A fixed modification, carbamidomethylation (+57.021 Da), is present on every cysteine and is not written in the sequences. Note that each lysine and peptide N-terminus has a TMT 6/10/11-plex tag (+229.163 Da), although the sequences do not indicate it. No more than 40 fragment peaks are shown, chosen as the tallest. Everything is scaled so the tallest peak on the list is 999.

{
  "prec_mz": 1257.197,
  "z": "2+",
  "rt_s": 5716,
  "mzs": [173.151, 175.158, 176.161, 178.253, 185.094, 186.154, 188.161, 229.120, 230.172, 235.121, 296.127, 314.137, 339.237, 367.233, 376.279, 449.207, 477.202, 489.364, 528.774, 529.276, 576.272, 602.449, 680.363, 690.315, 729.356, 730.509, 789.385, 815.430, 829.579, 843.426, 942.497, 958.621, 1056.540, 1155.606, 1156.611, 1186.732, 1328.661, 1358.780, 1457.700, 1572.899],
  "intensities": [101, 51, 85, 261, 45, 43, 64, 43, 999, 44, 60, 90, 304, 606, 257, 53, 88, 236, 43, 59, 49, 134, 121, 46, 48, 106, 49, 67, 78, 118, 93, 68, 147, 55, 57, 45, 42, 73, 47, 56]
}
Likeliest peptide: HPSEYVNVGDEVEVQILK, very strong
Mods: only the fixed ones
Chemical formula: C107[13C]8H183N25[15N]2O35
Bonds covered: 13 of 17
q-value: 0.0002
Organism: Desulfitobacterium hafniense
Neutral mass: 2512.379 Da
Order taken from the database: P2-E4, G9-D10, E11-V12
Ion assignments: 230.172: intact tag | 367.233: b1+ | 339.237: a1+ | 376.279: y1+ | 489.364: y2+ | 1056.540: b7+ | 602.449: y3+ | 680.363: b4+ | 843.426: b5+ | 730.509: y4+ | 942.497: b6+ | 314.137: int(PSE) | 477.202: int(PSEY) | 829.579: y5+ | 1358.780: y10+ | 958.621: y6+ | 815.430: a5+ | 296.127: int(PSE-H2O) | 1156.611: b8+ isotope | 1155.606: b8+ | 576.272: int(PSEYV) | 690.315: int(PSEYVN) | 185.094: int(PS) | 1186.732: y8+ | 229.120: int(EV)

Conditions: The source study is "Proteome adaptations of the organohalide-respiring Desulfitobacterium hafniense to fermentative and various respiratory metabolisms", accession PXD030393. Species: Desulfitobacterium hafniense DCB-2. Recorded for this sample: strain: DCB-2; material: cells; extract: OFF-Gel peptide fraction; fraction: 02. Proteins were subjected to digestion with trypsin. Instrument: Orbitrap Fusion Lumos (fragmentation by HCD).